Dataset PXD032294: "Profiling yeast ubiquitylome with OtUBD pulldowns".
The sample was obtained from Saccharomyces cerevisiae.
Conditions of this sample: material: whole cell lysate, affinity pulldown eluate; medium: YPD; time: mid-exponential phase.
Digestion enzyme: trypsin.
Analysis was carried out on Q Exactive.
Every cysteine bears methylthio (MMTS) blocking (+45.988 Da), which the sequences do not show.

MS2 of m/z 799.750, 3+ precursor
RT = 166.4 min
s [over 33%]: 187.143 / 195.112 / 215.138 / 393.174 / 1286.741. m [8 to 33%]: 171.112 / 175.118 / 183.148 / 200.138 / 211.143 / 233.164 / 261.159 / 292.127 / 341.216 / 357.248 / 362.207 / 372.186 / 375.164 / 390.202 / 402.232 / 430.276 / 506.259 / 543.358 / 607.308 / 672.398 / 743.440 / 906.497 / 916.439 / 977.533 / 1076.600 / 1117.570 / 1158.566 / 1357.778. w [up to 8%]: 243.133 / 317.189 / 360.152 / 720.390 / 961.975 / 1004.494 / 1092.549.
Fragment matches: {"y3": 357.248, "y8": 916.439, "y10": 1158.566, "y16++": 961.975, "b2": 215.138, "b3": 362.207, "a2": 187.143, "int. FIE": 390.202}
Top hit: TLFIELFDFINKNDENSPLK (0.90)
Modifications: none | Molecular formula: C111H169N25O34 | Monoisotopic mass: 2396.2264 Da | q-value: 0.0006 | Organism: Saccharomyces cerevisiae | Neutral mass: 2396.228 Da | Order not fixed by the main ion series: T1-L2, E5-I10, N11-K12, N13-S17, P18-K20